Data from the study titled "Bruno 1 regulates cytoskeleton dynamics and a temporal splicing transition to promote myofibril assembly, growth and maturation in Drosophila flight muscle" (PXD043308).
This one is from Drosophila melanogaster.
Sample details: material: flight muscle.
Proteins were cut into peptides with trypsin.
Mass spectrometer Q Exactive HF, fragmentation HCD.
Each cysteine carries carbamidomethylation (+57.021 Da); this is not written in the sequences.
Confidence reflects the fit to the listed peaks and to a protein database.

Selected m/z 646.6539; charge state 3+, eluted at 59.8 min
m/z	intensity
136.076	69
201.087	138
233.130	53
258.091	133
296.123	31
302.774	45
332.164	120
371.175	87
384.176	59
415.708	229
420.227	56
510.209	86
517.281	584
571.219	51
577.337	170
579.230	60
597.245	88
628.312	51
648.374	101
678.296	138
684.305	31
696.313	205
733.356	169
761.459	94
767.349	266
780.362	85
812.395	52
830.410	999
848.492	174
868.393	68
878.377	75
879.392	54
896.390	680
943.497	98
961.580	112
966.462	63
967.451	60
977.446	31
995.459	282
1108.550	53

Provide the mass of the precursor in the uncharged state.
Applying (m/z − 1.00728) × 3 yields 1936.940 Da.

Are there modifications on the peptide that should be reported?
No, nothing to report.

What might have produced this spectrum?
* HGWESVAEVLPSEPCLK (0.99)

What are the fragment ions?
830.410 (y7), 896.390 (b8), 517.281 (y4), 995.459 (b9), 767.349 (b7), 415.708 (y7^2+), 696.313 (b6), 733.356 (y6), 678.296 (b6-H2O), 201.087 (internal-AE), 258.091 (internal-PC), 943.497 (y8), 597.245 (b5), 371.175 (internal-PCL), 510.209 (b4), 878.377 (b8-H2O), 868.393 (a8), 579.230 (b5-H2O), 384.176 (b7^2+), 420.227 (y3), 1108.550 (b10), 812.395 (y7-H2O), 571.219 (internal-PSEPC), 628.312 (y5-H2O), 977.446 (b9-H2O), 684.305 (internal-PSEPCL)
Probable co-eluting peptide: LAM[+15.9949]LSLAPSFVK (2+, m/z 646.87): 332.164 (b3), 577.337 (y5), 648.374 (y6), 761.459 (y7), 848.492 (y8), 961.580 (y9)